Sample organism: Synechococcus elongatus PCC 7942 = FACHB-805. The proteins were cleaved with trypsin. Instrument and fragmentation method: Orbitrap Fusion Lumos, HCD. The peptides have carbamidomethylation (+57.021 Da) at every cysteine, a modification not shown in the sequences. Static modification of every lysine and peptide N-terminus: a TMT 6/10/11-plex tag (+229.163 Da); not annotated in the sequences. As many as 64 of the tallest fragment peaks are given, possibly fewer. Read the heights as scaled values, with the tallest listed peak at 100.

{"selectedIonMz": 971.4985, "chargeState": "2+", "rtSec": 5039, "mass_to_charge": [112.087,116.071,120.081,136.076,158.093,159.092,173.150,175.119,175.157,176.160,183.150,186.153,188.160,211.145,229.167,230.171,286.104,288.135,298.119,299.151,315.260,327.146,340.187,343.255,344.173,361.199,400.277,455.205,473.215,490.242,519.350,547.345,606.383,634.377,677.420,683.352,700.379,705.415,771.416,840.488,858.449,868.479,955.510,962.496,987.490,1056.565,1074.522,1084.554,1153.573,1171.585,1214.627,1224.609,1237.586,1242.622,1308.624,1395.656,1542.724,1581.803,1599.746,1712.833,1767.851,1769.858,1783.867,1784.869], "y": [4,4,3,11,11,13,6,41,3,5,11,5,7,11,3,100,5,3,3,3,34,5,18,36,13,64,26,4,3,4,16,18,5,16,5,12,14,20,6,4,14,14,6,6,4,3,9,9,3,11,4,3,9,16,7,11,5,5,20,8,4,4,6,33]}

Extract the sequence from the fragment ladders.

The precursor ion at m/z 971.4985 carries charge 2+, so its neutral mass is 1940.982 Da.

y-ion ladder, read starting at the C-terminus, from H2O plus a proton (19.018):
y1 175.119: +156.101 = R
y2 361.199: +186.080 = W
y3 490.242: +129.043 = E
y5 700.379: +210.137 = perhaps L/I + P (order unknown)
y6 771.416: +71.037 = A
y7 858.449: +87.033 = S
y8 987.490: +129.041 = E
y9 1074.522: +87.032 = S
y10 1237.586: +163.064 = Y
y11 1308.624: +71.038 = A
y12 1395.656: +87.032 = S
y13 1542.724: +147.068 = F
y14 1599.746: +57.022 = G
From the last y ion to the intact peptide (MH+): 342.24 = L/I with the terminal +229.16

b-ion series, N-terminus onward, starting at 1.007 (a proton):
b1 343.255: +342.248 = L/I with the terminal +229.16
b2 400.277: +57.022 = G
b3 547.345: +147.068 = F
b4 634.377: +87.032 = S
b5 705.415: +71.038 = A
b6 868.479: +163.064 = Y
b7 955.510: +87.031 = S
b8 1084.554: +129.044 = E
b9 1171.585: +87.031 = S
b10 1242.622: +71.037 = A
b(n) 1581.803: +339.181 = a gap, left open
Final b -> MH+ less water: 342.18 = perhaps R + W (order unknown)

Combined: LGFSAYSESA<gap 210.137>EWR. These steps give only the mass of each gap. Each L may be isoleucine.

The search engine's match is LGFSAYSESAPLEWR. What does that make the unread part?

PL accounts for the 210.137 gap (calc. 210.137).
Calculated mass 1940.984 Da; observed 1940.982 Da.

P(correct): 0.99
Interpreted peaks: {"y1": 175.119, "y2": 361.199, "y3": 490.242, "y5": 700.379, "y6": 771.416, "y7": 858.449, "y8": 987.490, "y9": 1074.522, "y10": 1237.586, "y11": 1308.624, "y12": 1395.656, "y13": 1542.724, "y14": 1599.746, "b1": 343.255, "b2": 400.277, "b3": 547.345, "b4": 634.377, "b5": 705.415, "b6": 868.479, "b7": 955.510, "b8": 1084.554, "b9": 1171.585, "b10": 1242.622, "b13": 1581.803, "y1-NH3": 158.093, "y2-NH3": 344.173, "y3-NH3": 473.215, "y5-NH3": 683.352, "b9-H2O": 1153.573, "b10-H2O": 1224.609, "a1": 315.260, "a3": 519.350, "a4": 606.383, "a5": 677.420, "a6": 840.488, "a8": 1056.565, "a10": 1214.627, "precursor-H2O++": 962.496, "internal PL-CO": 183.150, "internal PL": 211.145, "internal PLE": 340.187, "immonium R-NH3": 112.087, "immonium F": 120.081, "immonium Y": 136.076, "immonium W": 159.092, "tag ion": 230.171}